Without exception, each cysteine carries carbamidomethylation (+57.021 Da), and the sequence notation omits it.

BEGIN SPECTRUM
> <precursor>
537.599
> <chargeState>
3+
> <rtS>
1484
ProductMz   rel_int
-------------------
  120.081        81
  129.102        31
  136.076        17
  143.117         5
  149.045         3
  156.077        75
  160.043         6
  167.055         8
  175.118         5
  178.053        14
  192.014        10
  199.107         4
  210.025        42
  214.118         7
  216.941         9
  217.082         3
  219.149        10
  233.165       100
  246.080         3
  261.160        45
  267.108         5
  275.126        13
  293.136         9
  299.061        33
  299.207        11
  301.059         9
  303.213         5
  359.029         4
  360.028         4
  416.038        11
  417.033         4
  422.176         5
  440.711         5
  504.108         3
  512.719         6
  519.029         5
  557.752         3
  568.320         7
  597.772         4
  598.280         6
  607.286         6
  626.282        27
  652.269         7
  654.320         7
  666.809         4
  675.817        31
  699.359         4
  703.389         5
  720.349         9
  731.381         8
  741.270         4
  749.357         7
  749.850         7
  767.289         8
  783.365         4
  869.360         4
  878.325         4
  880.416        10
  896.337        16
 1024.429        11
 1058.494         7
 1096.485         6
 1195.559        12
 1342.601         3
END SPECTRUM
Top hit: IFVGGIKEDTEEHH (0.50); alternatively LFVGGIKEDTEEHH (0.50)
Measured neutral mass: 1609.775 Da
Peaks accounted for (top candidate):
120.081 immonium F
156.077 y(1)
214.118 int. VGG
217.082 int. DT
233.165 a(2)
261.160 b(2)
267.108 y(4)-H2O²⁺
275.126 y(2)-H2O
293.136 y(2)
299.207 int. GIK
422.176 y(3)
512.719 y(8)²⁺
597.772 y(10)²⁺
626.282 y(11)²⁺
652.269 y(5)
666.809 y(12)-H2O²⁺
675.817 y(12)²⁺
749.357 y(13)²⁺
767.289 y(6)
878.325 y(7)-H2O
896.337 y(7)
1024.429 y(8)

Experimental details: The sample was prepared from Homo sapiens. The peptides result from digestion with trypsin.